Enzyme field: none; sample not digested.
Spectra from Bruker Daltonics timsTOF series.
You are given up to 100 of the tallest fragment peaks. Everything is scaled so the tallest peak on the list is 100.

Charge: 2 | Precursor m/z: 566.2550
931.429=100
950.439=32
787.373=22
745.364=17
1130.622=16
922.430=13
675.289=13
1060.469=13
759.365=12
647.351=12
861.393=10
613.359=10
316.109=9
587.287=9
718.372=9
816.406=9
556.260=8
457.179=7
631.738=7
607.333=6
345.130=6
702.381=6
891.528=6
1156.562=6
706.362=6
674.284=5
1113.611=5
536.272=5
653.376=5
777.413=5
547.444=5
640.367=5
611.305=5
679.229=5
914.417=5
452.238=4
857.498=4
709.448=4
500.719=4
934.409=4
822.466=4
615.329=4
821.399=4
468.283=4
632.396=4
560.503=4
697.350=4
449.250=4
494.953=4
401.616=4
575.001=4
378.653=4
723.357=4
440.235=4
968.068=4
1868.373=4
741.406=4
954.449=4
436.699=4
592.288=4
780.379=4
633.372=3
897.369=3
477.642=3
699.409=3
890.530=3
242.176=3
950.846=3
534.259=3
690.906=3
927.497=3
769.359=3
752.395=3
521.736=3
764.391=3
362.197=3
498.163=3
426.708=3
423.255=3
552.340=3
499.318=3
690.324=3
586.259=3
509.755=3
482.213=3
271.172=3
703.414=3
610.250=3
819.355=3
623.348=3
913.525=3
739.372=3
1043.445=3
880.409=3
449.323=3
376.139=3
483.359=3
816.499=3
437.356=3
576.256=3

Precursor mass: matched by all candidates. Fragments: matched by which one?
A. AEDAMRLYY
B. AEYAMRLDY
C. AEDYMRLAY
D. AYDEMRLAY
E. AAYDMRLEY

AEDAMRLYY, choice A.

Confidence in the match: 0.99
Fragment matches: 745.364 y5, 816.406 y6, 931.429 y7, 1060.469 y8, 316.109 b3, 674.284 b6, 787.373 b7, 950.439 b8, 914.417 y7-NH3, 1043.445 y8-NH3, 521.736 y8-H2O(2+), 769.359 b7-H2O, 922.430 a8